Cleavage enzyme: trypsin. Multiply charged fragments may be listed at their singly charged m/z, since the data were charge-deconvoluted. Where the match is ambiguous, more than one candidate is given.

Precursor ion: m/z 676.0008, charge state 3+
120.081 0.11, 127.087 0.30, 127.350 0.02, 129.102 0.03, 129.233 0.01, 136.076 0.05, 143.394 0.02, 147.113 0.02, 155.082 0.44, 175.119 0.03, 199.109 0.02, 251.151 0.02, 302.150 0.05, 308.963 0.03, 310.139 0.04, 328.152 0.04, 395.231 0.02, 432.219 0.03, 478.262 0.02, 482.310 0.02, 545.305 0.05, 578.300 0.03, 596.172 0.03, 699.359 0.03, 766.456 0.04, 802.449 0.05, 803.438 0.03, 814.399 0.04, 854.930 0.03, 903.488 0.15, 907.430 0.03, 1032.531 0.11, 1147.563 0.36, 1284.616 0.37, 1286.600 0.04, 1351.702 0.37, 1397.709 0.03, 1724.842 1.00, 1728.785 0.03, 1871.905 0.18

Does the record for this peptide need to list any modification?
No modifications to list.

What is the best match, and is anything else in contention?
GPFPTELHDETGSLLQER
Reliability: confident, 99%
Lower-ranked matches: none found

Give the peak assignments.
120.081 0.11 [F immonium], 127.087 0.30 [a2], 127.350 0.02 [?], 129.102 0.03 [?], 129.233 0.01 [?], 136.076 0.05 [?], 143.394 0.02 [?], 147.113 0.02 [?], 155.082 0.44 [b2], 175.119 0.03 [y1], 199.109 0.02 [int. PT], 251.151 0.02 [int. LH], 302.150 0.05 [b3], 308.963 0.03 [?], 310.139 0.04 [int. PTE-H2O], 328.152 0.04 [int. PTE], 395.231 0.02 [?], 432.219 0.03 [y3], 478.262 0.02 [?], 482.310 0.02 [?], 545.305 0.05 [y4], 578.300 0.03 [?], 596.172 0.03 [?], 699.359 0.03 [y12(2+)], 766.456 0.04 [?], 802.449 0.05 [y7], 803.438 0.03 [?], 814.399 0.04 [y14(2+)], 854.930 0.03 [?], 903.488 0.15 [y8], 907.430 0.03 [?], 1032.531 0.11 [y9], 1147.563 0.36 [y10], 1284.616 0.37 [y11], 1286.600 0.04 [?], 1351.702 0.37 [?], 1397.709 0.03 [y12], 1724.842 1.00 [y15], 1728.785 0.03 [?], 1871.905 0.18 [y16]

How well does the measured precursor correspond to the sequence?
Error in ppm: +0.1 (calculated m/z 676.0007).